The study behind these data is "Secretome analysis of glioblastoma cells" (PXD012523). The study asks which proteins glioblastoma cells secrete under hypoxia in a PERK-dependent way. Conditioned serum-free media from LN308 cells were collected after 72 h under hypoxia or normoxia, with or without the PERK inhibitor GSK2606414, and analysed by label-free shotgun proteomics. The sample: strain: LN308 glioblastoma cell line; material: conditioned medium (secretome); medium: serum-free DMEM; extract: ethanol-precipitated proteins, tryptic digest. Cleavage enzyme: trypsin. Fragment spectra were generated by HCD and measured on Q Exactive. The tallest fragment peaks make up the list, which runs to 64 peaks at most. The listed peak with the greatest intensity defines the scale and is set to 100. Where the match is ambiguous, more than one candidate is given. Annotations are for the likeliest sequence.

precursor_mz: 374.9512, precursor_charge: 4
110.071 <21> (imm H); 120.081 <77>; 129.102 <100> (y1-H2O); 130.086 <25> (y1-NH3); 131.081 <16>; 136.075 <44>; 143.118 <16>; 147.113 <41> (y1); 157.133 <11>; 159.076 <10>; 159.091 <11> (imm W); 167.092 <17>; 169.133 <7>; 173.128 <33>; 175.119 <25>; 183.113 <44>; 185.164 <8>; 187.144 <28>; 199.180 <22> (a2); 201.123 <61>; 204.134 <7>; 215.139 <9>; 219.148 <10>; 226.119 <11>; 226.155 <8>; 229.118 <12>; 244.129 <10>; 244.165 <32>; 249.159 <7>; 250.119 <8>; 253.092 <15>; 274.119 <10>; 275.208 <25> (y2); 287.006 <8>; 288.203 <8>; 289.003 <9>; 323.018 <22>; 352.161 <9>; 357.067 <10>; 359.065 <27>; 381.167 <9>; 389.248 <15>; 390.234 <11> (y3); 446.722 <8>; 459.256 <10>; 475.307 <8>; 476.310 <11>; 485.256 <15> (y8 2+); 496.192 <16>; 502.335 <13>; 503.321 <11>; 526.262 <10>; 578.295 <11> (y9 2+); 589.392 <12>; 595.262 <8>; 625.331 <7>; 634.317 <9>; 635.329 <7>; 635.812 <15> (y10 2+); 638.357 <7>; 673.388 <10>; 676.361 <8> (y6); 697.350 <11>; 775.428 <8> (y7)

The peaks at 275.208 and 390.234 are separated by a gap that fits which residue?
A gap of 115.026 fits aspartate (D), residue mass 115.027.

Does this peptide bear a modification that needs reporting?
Yep: carbamidomethylation on H5.

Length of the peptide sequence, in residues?
Its length is 12 residues.

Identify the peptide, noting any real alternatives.
ILDWH(+57.02)VANTDKK (confidence 85%)

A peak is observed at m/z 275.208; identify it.
The ion y2 gives the peak at m/z 275.208; it corresponds to the last 2 residues (KK), charge 1+.

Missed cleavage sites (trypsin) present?
Missed cleavage count: 1; located after K11.

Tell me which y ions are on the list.
y1, y2, y3, y6, y7, y8, y9 and y10.